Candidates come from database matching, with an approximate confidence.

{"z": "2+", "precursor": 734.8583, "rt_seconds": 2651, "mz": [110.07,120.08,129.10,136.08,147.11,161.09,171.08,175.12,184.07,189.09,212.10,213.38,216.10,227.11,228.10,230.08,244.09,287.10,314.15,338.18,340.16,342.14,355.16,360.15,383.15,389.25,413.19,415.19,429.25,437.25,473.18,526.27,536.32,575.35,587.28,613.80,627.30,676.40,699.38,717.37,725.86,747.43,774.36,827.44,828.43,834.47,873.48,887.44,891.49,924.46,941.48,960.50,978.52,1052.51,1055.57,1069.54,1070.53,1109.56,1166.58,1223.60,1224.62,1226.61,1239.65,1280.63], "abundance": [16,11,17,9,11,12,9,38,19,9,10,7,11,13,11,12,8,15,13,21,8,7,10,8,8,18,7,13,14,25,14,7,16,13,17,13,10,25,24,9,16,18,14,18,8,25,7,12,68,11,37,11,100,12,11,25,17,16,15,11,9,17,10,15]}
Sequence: NDGLQNQYVVYR
How sure: 90%
Mods: none
Calculated monoisotopic mass: 1467.7106 Da
Precursor error: -5.8 ppm
Measured neutral mass: 1467.702 Da
Residues whose order the peaks leave open: N1-D2
Peak assignments: 136.08 is Y immonium, 175.12 is y1, 230.08 is b2, 287.10 is b3, 338.18 is y2, 383.15 is b4-NH3, 437.25 is y3, 536.32 is y4, 699.38 is y5, 725.86 is parent-H2O²⁺, 827.44 is y6, 924.46 is y7-NH3, 941.48 is y7, 1052.51 is y8-NH3, 1069.54 is y8, 1239.65 is y10

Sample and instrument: The sample comes from Maribacter sp. MAR_2009_72. Sample details: strain: MAR_2009_72 (DSM 29384); material: cells; medium: HaHa_100V with 0.3 g/L casamino acids; treatment: galactose; dose: 2 g/L; time: harvest at OD600 0.25. The protein sample was treated with trypsin for digestion. Peptides were fragmented with HCD and the spectra were recorded on Q Exactive HF.